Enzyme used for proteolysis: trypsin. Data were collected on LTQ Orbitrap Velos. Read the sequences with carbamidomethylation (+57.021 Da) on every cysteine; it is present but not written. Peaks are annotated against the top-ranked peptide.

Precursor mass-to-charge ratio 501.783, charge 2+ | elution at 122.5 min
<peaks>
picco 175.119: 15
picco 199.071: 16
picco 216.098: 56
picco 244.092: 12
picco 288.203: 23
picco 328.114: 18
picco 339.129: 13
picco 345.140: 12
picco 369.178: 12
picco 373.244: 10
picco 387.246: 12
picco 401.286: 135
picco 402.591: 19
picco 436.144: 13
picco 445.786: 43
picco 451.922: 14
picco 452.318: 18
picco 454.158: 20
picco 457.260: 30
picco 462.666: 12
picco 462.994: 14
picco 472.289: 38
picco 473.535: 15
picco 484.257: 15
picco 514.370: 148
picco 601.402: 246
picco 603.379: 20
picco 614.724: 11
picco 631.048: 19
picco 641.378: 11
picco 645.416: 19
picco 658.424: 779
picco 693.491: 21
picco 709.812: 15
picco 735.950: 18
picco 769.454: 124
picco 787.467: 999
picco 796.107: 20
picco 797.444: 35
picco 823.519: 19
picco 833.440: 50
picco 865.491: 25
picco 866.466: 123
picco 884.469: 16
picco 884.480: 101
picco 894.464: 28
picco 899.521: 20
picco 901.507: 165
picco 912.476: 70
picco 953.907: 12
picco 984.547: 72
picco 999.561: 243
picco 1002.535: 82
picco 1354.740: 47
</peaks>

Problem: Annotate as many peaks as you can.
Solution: 175.119 -> y1 +R, 288.203 -> y2 +I, 401.286 -> y3 +L, 514.370 -> y4 +I, 601.402 -> y5 +S, 658.424 -> y6 +G, 787.467 -> y7 +E, 901.507 -> y8 +N, 216.098 -> b2 +TN, 345.140 -> b3 +E, 769.454 -> y7-H2O, 884.480 -> y8-NH3, 199.071 -> b2-NH3, 328.114 -> b3-NH3, 244.092 -> int NE

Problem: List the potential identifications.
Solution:
1. TNEGSILIR, 0.99

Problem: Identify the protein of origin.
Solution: Uncharacterized protein (LOC112273540, A0A7I4BZP8), residues 87 to 95.

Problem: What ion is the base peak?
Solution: m/z 787.467 is assigned as y7, that is, the last 7 residues (EGSILIR), charge 1+.

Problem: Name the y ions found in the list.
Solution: y1, y2, y3, y4, y5, y6, y7 and y8.